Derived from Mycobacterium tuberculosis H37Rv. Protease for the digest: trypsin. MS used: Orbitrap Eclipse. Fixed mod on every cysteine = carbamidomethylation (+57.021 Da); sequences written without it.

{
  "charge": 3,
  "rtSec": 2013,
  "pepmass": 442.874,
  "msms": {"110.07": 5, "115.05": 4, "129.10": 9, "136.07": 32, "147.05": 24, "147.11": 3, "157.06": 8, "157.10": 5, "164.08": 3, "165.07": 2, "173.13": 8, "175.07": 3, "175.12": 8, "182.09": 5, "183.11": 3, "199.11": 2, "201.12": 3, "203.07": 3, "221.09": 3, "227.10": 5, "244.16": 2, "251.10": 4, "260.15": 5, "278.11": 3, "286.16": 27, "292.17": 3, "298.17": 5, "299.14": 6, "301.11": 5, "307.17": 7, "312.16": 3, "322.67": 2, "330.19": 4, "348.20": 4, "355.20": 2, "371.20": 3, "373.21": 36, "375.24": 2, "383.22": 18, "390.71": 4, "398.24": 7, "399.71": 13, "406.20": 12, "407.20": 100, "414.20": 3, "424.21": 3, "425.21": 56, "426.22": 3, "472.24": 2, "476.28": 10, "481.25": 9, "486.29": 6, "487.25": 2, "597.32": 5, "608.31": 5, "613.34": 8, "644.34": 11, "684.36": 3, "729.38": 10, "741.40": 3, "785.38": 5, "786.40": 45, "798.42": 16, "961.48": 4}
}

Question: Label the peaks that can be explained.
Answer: imm Y 136.07, y8 798.42, y8++ 399.71, y4 476.28, y9++ 481.25, y1 175.12, y5 613.34, y5++ 307.17, y5-H2O++ 298.17, imm H 110.07, y8-H2O++ 390.71, y9 961.48, b2 203.07, a2 175.07, y7 741.40, y7++ 371.20, int. YGG 278.11, y3 375.24, y9-H2O++ 472.24

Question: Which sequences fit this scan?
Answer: SDYYGGAHTTVR [confident, 99%]
Likely also present: VGDQLPEK, 2+, precursor 443.24. Ions: y1 147.11, b2 157.10, y3 373.21, y4 486.29, y6 729.38, y7 786.40